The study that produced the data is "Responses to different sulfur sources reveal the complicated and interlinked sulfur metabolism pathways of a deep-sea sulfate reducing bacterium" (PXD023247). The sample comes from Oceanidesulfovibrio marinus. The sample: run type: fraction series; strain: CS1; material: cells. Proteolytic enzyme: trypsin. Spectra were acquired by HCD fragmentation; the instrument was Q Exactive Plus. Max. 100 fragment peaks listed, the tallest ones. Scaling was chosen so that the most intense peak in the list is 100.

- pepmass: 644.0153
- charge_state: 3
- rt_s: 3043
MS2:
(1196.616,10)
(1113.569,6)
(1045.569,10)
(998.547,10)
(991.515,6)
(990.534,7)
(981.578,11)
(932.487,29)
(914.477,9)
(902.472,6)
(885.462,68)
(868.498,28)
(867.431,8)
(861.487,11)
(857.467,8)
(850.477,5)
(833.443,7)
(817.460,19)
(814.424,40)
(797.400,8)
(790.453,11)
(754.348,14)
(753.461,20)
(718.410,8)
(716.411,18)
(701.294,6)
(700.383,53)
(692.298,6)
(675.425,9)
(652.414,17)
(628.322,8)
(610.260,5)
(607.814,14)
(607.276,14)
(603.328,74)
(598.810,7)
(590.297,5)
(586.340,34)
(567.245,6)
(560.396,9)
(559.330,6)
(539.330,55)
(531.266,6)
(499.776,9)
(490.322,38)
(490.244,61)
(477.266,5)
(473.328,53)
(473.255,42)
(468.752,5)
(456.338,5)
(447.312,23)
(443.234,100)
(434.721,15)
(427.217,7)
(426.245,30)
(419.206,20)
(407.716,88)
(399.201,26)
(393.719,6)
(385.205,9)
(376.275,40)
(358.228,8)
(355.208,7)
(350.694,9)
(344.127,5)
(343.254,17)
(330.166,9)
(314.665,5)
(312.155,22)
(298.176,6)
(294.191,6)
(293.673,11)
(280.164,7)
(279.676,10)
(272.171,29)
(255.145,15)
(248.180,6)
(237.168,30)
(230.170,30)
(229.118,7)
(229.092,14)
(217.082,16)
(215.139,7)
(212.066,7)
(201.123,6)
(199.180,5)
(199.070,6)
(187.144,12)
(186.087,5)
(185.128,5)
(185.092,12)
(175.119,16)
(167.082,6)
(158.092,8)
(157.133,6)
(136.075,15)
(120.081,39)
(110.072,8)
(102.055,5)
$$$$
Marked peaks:
- 175.119: y1
- 272.171: y2
- 419.206: y3
- 490.244: y4
- 603.328: y5
- 716.411: y6
- 817.460: y7
- 932.487: y8
- 1045.569: y9
- 358.228: b1
- 473.255: b2
- 586.340: b3
- 700.383: b4
- 814.424: b5
- 885.462: b6
- 998.547: b7
- 1113.569: b8
- 158.092: y1-NH3
- 255.145: y2-NH3
- 355.208: y3-CH4SO
- 426.245: y4-CH4SO
- 539.330: y5-CH4SO
- 652.414: y6-CH4SO
- 753.461: y7-CH4SO
- 914.477: y8-H2O
- 981.578: y9-CH4SO
- 797.400: b5-NH3
- 1196.616: b9-H2O
- 857.467: a6
- 312.155: int. LDT-H2O
- 330.166: int. LDT
- 230.170: whole tag
Proposed sequence: [TMT6plex]-QDLNNALDTLLAM[Oxidation]PR
Reliability: 99%
Close rivals: -
Calculated monoisotopic mass: 1929.0193 Da
Backbone bonds with an ion: 14 of 14
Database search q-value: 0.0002
Neutral mass: 1929.024 Da
Stretches of unproven order: none